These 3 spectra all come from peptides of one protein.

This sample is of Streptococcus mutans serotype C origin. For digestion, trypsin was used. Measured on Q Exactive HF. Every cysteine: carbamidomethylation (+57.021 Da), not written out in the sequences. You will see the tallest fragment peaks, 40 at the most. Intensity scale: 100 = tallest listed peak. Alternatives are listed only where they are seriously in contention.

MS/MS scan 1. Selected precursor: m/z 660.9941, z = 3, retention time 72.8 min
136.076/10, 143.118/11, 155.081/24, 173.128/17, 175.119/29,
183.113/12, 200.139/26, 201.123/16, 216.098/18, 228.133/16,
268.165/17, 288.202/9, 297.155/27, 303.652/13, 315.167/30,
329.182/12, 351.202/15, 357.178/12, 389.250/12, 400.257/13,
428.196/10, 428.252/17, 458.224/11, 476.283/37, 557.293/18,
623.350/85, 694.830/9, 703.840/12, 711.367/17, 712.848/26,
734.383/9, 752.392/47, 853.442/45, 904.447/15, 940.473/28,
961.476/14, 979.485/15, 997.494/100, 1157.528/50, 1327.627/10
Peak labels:
175.119  y1
288.202  y2
389.250  y3
476.283  y4
623.350  y5
752.392  y6
853.442  y7
940.473  y8
997.494  y9
1157.528  y10
1327.627  y12
712.848  y13++
201.123  b2
315.167  b3
428.252  b4
557.293  b5
711.367  b7
734.383  y6-H2O
979.485  y9-H2O
703.840  y13-H2O++
183.113  b2-H2O
297.155  b3-H2O
173.128  a2
400.257  a4
155.081  int PG
200.139  int NI-CO
216.098  int TN
228.133  int NI
268.165  int PGL
329.182  int TNI
357.178  int NIE
428.196  int PGLC
458.224  int TNIE
Candidate: VTNIEPGLCGSTEFSTIR
Confidence in the match: 99%

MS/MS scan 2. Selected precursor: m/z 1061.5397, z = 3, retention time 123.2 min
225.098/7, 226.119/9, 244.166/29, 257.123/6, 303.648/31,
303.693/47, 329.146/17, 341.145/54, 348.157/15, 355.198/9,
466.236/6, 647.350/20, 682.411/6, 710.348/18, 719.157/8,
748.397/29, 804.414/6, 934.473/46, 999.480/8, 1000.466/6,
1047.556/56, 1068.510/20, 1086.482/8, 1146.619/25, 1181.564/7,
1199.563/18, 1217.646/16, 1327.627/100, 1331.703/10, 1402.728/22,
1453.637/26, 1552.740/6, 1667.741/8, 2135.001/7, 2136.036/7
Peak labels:
244.166  y2
647.350  y5
748.397  y6
934.473  y7
1047.556  y8
1146.619  y9
1217.646  y10
1331.703  y11
1402.728  y12
329.146  b3
1086.482  b10
1199.563  b11
1327.627  b12
1552.740  b14
1667.741  b15
2136.036  b20
1068.510  b20++
355.198  y3-NH3
1181.564  b11-H2O
225.098  int HS
226.119  int QP
257.123  int QQ
341.145  int PQD
466.236  int HSIQ
Candidate: AEQLYEGAHSIQPQDIANAVLWTFQQPK
Confidence in the match: 99%

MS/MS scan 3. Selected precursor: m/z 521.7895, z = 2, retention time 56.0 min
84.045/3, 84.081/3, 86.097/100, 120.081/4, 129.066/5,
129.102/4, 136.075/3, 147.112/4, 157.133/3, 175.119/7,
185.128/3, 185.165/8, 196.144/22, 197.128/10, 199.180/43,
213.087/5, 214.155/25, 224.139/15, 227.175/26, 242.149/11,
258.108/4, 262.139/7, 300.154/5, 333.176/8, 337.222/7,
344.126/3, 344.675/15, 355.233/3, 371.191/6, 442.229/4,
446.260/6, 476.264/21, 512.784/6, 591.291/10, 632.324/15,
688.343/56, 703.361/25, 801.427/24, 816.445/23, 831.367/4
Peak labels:
175.119  y1
476.264  y4
591.291  y5
688.343  y6
344.675  y6++
801.427  y7
242.149  b2
355.233  b3
224.139  b2-H2O
337.222  b3-H2O
214.155  a2
512.784  precursor-H2O++
213.087  int PD
344.126  int PDM
84.045  Imm-Q-NH3
86.097  Imm-L/I
Candidate: QILPDMVAR
Confidence in the match: 99%
Likely also present: LLIAGELADK (2+), giving y1 147.112, b2 227.175, y2 262.139, y3 333.176, y4 446.260, y6 632.324, y7 703.361, y8 816.445

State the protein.
SDR family oxidoreductase (IGS65_003040, A0AAX1K411).

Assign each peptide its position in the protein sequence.
QILPDMVAR (118-126), VTNIEPGLCGSTEFSTIR (174-191), AEQLYEGAHSIQPQDIANAVLWTFQQPK (199-226).

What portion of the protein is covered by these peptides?
Sequence coverage is 22% (55 of 251 residues).